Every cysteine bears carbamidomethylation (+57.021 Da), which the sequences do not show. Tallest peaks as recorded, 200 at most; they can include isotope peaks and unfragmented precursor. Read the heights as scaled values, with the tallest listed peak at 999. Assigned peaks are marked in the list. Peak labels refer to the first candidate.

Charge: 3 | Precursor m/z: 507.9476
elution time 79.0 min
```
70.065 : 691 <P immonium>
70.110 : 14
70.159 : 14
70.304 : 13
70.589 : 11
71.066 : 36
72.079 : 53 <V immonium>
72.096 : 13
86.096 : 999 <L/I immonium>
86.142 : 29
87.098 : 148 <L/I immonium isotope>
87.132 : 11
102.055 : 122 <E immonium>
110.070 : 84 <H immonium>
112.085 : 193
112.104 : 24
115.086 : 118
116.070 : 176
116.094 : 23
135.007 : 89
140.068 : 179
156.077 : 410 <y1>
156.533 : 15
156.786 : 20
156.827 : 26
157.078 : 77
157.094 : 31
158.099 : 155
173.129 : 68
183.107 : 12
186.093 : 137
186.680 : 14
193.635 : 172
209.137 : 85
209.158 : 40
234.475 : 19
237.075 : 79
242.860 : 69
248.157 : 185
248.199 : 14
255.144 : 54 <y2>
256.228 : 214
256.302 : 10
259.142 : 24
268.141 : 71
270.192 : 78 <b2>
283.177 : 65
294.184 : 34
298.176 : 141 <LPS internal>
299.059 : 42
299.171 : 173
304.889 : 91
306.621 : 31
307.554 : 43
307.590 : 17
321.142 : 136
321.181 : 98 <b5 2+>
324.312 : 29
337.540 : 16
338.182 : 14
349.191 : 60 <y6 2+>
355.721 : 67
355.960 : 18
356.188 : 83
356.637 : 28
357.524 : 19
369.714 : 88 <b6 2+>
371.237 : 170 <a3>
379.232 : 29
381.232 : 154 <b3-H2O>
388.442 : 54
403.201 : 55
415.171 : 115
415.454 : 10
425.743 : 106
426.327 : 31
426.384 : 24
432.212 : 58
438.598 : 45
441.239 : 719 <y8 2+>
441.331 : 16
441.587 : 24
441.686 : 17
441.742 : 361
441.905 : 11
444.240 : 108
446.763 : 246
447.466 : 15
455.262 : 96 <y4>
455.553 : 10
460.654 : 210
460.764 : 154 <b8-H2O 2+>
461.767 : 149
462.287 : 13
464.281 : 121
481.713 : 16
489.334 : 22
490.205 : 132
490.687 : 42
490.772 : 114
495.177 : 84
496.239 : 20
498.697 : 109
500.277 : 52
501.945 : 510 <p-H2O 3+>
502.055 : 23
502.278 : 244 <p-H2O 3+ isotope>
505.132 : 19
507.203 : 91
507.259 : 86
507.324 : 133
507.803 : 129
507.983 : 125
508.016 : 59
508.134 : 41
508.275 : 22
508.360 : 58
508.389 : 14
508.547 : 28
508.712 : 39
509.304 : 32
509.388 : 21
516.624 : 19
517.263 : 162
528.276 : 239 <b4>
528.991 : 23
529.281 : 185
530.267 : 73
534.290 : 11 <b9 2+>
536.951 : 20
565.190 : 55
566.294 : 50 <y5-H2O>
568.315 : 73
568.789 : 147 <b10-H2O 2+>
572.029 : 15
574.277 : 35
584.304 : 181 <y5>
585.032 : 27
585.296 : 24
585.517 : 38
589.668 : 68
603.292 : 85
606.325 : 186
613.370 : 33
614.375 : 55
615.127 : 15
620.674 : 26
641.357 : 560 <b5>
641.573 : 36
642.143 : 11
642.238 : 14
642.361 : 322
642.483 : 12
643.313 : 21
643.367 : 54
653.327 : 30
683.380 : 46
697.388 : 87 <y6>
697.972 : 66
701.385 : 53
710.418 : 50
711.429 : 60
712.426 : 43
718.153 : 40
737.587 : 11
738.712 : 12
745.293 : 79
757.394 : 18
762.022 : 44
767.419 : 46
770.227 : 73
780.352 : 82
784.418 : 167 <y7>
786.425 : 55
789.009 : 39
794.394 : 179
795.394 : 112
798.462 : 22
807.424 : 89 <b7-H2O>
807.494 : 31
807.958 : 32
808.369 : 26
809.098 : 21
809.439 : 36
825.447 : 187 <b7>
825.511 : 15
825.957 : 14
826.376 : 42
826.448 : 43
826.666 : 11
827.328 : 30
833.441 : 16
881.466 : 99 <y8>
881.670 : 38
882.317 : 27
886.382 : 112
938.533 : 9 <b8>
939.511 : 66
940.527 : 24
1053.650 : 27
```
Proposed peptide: LREELPSLESLVH, 99%
Modifications: none
Molecular formula: C67H112N18O22
Mass error: +0.7 ppm
Explained intensity: 40%
Cleavages seen: 9 of 12

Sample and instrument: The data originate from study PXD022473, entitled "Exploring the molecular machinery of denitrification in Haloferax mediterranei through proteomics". This one is from Haloferax mediterranei ATCC 33500. Sample conditions: strain: R-4 (ATCC 33500); material: membrane fraction (detergent micelles); genotype: wild type; treatment: anaerobic with 50 mM nitrate (denitrifying); time: 6 days anaerobic incubation; medium: 20% salt water with 0.5% yeast extract; extract: Triton X-100 solubilised membrane proteins; method: reversed-phase peptide LC, positive ESI QTOF, Auto MS/MS. Proteolysis: trypsin. Spectra were acquired by CID fragmentation.